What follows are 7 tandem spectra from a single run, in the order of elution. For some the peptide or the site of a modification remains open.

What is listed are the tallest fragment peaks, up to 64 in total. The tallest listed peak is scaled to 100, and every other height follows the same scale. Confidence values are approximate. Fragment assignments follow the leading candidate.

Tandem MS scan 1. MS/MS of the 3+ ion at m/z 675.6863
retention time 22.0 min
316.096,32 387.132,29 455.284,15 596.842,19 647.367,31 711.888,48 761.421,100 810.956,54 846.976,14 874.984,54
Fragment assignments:
y8++: 455.284
y11++: 596.842
y12++: 647.367
y13++: 711.888
y14++: 761.421
y15++: 810.956
y17++: 874.984
b3-H2O: 316.096
b4-H2O: 387.132
Possible identities:
#1 EM[+15.9949]GAVVETGPEGRPPLTIR | good
Monoisotopic mass: 2024.0361 Da | Residues the ladder does not order: E1-M2, G3-A4, G9-E11, G12-R19

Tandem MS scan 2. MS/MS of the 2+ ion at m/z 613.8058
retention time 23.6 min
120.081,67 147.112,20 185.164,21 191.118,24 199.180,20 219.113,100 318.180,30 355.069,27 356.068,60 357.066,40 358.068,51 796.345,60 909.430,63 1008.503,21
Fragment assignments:
y1: 147.112
y7: 796.345
y8: 909.430
y9: 1008.503
b2: 219.113
b3: 318.180
a2: 191.118
immonium F: 120.081
Possible identities:
#1 FAVLGYDDAQK | good
Monoisotopic mass: 1225.5979 Da | Residues the ladder does not order: F1-A2, G5-Q10

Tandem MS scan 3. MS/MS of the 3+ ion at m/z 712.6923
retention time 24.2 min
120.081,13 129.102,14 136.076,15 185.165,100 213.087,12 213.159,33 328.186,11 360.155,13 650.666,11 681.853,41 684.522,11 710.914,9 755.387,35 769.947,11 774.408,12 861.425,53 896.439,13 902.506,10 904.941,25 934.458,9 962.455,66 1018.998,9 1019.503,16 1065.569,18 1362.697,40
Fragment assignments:
y8: 774.408
y9: 902.506
y10: 1065.569
y13: 1362.697
y13++: 681.853
y14++: 755.387
y16++: 861.425
y17++: 904.941
y18++: 962.455
y19++: 1018.998
b2: 213.159
b3: 328.186
a2: 185.165
int PD: 213.087
int PDF: 360.155
immonium F: 120.081
immonium Y: 136.076
y19++ isotope: 1019.503
Possible identities:
#1 VIDSPDFPEAYKAEATAGVR | good
Monoisotopic mass: 2135.0535 Da | Residues the ladder does not order: P5-D6, P8-A10, A13-R20

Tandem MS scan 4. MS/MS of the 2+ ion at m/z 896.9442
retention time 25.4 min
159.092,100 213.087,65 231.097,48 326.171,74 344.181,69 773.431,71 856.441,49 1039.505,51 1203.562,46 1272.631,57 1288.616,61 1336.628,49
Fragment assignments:
y7: 773.431
y12: 1336.628
b2: 231.097
b3: 344.181
y12-CH4SO: 1272.631
b2-H2O: 213.087
b3-H2O: 326.171
Possible identities:
#1 ETIIAESEM[+15.9949]PALM[+15.9949]GLR | good
Monoisotopic mass: 1791.8747 Da | Residues the ladder does not order: E1-T2, A5-M9, P10-R16

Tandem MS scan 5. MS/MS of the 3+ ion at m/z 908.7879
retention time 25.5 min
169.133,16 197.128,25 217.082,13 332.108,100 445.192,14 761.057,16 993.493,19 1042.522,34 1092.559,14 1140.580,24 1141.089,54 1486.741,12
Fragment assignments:
y19++: 1042.522
y21++: 1140.580
b2: 217.082
b3: 332.108
b4: 445.192
int PV-CO: 169.133
int PV: 197.128
y21++ isotope: 1141.089
Possible identities:
#1 TDDLPVVGSQNLYLTGHDEVHSLSK | speculative
#2 TDDLPVVGSQNLYLTGHDEVHSISK | speculative
The sequence fits with Ile and with Leu.

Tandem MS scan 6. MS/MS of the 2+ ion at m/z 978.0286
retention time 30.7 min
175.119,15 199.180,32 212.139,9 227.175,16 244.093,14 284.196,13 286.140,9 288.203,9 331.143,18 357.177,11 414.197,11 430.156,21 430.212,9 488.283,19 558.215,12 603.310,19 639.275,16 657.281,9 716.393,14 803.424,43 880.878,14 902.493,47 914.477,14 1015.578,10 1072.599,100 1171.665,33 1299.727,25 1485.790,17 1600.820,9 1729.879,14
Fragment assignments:
y1: 175.119
y2: 288.203
y4: 488.283
y5: 603.310
y6: 716.393
y7: 803.424
y8: 902.493
y9: 1015.578
y10: 1072.599
y11: 1171.665
y12: 1299.727
y14: 1485.790
y15: 1600.820
b2: 227.175
b3: 284.196
a2: 199.180
int GAD: 244.093
int EQV: 357.177
int GEQV: 414.197
int DGEQ: 430.156
Possible identities:
#1 LIGADGEQVGIVSIDEALR | firm
Monoisotopic mass: 1954.0371 Da | Residues the ladder does not order: G6-E7, E16-A17

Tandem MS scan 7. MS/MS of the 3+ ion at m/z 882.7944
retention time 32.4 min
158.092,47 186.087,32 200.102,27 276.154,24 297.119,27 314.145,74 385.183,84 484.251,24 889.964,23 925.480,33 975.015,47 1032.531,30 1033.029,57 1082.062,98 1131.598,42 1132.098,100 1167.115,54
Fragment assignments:
y2: 276.154
y14++: 889.964
y15++: 925.480
y16++: 975.015
y17++: 1032.531
y18++: 1082.062
y19++: 1131.598
y20++: 1167.115
b2: 186.087
b3: 314.145
b4: 385.183
b5: 484.251
b3-NH3: 297.119
a2: 158.092
int AQ: 200.102
y17++ isotope: 1033.029
y19++ isotope: 1132.098
Possible identities:
#1 NAQAVVDVASWQRPVVFDFLQEK | good
Monoisotopic mass: 2645.3602 Da | Residues the ladder does not order: N1-A2, S10-Q21, E22-K23

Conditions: Metaproteomic analysis of biological traces recovered from historical garments to identify proteins from humans, microbes and other organisms. Thirteen textile samples were analysed. Experimental condition: material: biological traces on historical clothing; extract: SDS-PAGE single band, trypsin digest. Enzyme used for proteolysis: trypsin. Spectrometer: Orbitrap Astral.